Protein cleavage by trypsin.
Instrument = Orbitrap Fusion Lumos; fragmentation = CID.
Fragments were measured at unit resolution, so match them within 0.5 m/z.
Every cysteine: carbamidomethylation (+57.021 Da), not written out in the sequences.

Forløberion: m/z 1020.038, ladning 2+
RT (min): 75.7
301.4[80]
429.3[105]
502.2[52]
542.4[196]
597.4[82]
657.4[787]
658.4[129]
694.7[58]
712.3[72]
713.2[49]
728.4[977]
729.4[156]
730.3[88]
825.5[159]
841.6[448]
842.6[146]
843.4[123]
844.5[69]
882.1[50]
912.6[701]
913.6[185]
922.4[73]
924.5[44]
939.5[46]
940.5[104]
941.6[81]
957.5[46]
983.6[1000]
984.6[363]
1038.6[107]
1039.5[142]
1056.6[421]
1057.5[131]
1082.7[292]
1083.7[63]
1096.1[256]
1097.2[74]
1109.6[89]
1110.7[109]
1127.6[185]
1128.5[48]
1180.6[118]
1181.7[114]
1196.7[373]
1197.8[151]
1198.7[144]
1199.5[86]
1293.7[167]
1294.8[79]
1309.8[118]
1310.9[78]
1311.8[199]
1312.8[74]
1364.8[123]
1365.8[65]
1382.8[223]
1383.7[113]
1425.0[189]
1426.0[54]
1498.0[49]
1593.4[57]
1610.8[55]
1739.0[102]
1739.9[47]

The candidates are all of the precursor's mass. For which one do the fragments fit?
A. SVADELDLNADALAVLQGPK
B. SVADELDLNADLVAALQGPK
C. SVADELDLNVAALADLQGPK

Answer: C (SVADELDLNVAALADLQGPK). b and y ions that find a matching peak: 17 for A, 15 for B and 25 for C.

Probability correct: 99%
Identified fragments: 301.4 = y3 | 429.3 = y4 | 502.2 = b5 | 542.4 = y5 | 597.4 = b6-H2O | 657.4 = y6 | 658.4 = y6 13C | 712.3 = b7-H2O | 728.4 = y7 | 729.4 = y7 13C | 825.5 = b8-H2O | 841.6 = y8 | 842.6 = y8 13C | 912.6 = y9 | 913.6 = y9 13C | 939.5 = b9-H2O | 940.5 = b9-NH3 | 957.5 = b9 | 983.6 = y10 | 984.6 = y10 13C | 1038.6 = b10-H2O | 1039.5 = b10-NH3 | 1056.6 = b10 | 1057.5 = b10 13C | 1082.7 = y11 | 1083.7 = y11 13C | 1109.6 = b11-H2O | 1110.7 = b11-NH3 | 1127.6 = b11 | 1128.5 = b11 13C | 1180.6 = b12-H2O | 1196.7 = y12 | 1197.8 = y12 13C | 1198.7 = b12 | 1199.5 = b12 13C | 1293.7 = b13-H2O | 1309.8 = y13 | 1310.9 = y13 13C | 1311.8 = b13 | 1312.8 = b13 13C | 1364.8 = b14-H2O | 1382.8 = b14 | 1383.7 = b14 13C | 1425.0 = y14 | 1426.0 = y14 13C | 1498.0 = b15 | 1610.8 = b16 | 1739.0 = b17 | 1739.9 = b17 13C